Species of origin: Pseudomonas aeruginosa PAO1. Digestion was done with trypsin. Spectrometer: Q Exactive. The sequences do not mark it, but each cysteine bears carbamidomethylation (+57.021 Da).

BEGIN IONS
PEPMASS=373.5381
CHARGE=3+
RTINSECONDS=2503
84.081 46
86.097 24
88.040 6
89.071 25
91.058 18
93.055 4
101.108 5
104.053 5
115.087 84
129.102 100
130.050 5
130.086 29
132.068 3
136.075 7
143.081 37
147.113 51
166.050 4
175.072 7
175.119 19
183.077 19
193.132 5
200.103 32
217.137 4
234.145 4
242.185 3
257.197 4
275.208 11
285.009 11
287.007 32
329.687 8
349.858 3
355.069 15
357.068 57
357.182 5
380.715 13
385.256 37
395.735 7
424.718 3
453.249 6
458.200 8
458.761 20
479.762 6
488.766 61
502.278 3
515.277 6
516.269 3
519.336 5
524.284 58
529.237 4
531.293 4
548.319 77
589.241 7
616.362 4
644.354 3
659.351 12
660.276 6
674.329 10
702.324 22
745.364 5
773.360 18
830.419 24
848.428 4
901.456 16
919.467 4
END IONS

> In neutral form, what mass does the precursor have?
Take the m/z, subtract 1.00728, multiply what remains by 3, and you get 1117.592 Da.

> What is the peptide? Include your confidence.
AAADRDMLKK (99%)

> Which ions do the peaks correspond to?
147.11 is y1, 275.21 is y2, 519.34 is y4, 395.74 is y6 2+, 453.25 is y7 2+, 488.77 is y8 2+, 524.28 is y9 2+, 349.86 is y9 3+, 143.08 is b2, 129.10 is y1-H2O, 130.09 is y1-NH3, 257.20 is y2-H2O, 479.76 is y8-H2O 2+, 515.28 is y9-H2O 2+, 115.09 is a2, 458.20 is ADRD internal, 84.08 is immonium K-NH3, 86.10 is immonium L/I, 88.04 is immonium D, 101.11 is immonium K, 104.05 is immonium M